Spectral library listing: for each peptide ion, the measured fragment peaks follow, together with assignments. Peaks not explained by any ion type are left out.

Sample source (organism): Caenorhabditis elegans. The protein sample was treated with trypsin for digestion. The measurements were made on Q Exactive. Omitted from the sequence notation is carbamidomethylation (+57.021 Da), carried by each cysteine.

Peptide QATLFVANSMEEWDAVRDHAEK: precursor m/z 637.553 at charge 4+
mz 258.144 intens 20 "y(2)-H2O"
mz 372.187 intens 8 "int(VANS)"
mz 396.223 intens 26 "b(4)-H2O"
mz 397.207 intens 32 "b(4)-NH3"
mz 414.234 intens 9 "b(4)"
mz 463.244 intens 11 "y(8)++"
mz 484.250 intens 23 "y(4)"
mz 543.294 intens 54 "b(5)-H2O"
mz 561.306 intens 31 "b(5)"
mz 613.799 intens 39 "y(10)++"
mz 642.364 intens 52 "b(6)-H2O"
mz 660.367 intens 28 "b(6)"
mz 678.318 intens 53 "y(11)++"
mz 733.834 intens 38 "y(12)-H2O++"
mz 742.842 intens 100 "y(12)++"
mz 808.364 intens 52 "y(13)++"
mz 851.876 intens 67 "y(14)++"
mz 908.900 intens 50 "y(15)++"
mz 1040.518 intens 25 "y(9)"
mz 1226.581 intens 22 "y(10)"
Posterior probability: 99%

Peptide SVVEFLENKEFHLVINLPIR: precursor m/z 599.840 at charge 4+
mz 175.119 intens 16 "y(1)"
mz 187.107 intens 74 "b(2)"
mz 376.186 intens 19 "int(VEF)"
mz 385.255 intens 68 "y(3)"
mz 498.342 intens 15 "y(4)"
mz 612.379 intens 68 "y(5)"
mz 661.379 intens 48 "y(16)+++"
mz 704.390 intens 22 "y(17)+++"
mz 725.471 intens 100 "y(6)"
mz 737.420 intens 47 "y(18)+++"
mz 824.537 intens 87 "y(7)"
mz 861.490 intens 49 "y(14)++"
mz 918.025 intens 25 "y(15)++"
mz 937.620 intens 50 "y(8)"
mz 991.561 intens 73 "y(16)++"
Posterior probability: 99%